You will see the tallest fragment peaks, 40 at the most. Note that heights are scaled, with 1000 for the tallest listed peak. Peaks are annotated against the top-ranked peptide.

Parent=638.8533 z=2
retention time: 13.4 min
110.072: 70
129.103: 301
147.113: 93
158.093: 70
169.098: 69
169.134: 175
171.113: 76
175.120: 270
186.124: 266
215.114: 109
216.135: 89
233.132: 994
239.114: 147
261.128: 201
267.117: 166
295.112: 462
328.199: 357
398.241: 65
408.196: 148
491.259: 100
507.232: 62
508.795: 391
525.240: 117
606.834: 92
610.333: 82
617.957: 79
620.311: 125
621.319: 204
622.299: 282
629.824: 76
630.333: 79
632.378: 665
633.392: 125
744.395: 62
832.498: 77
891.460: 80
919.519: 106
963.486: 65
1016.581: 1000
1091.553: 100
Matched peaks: 147.113: y(1) +K; 632.378: y(5); 832.498: y(7) +TV; 919.519: y(8) +S; 1016.581: y(9) +P; 508.795: y(9)++; 261.128: b(2) +M(ox)I; 129.103: y(1)-H2O; 233.132: a(2)
What it could be:
  M(ox)IPSTVPPKYK, 0.99
Molecular formula: C59H97N13O16S
Theoretical neutral mass: 1275.6897 Da
Precursor error: +1.8 ppm
Backbone bonds with an ion: 5 of 10
Source protein: Archaeal glutamate synthase [NADPH] (gltB, Q6M137)
Location: 1-11
Residues whose order the peaks leave open: M1-I2, T5-V6, P7-Y10

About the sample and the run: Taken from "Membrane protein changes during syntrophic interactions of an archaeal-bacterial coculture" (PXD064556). Species listed for the study: Nitratidesulfovibrio vulgaris str. Hildenborough and Methanococcus maripaludis S2. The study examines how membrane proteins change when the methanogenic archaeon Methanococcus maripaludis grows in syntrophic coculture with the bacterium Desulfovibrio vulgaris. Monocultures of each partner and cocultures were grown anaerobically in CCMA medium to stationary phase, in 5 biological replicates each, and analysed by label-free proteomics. Experimental condition: treatment: monoculture; material: whole cells; medium: CCMA medium, anaerobic, 37 °C; time: stationary phase. Proteolysis was carried out with trypsin. The spectra come from Orbitrap Exploris 480, and fragmentation was by HCD.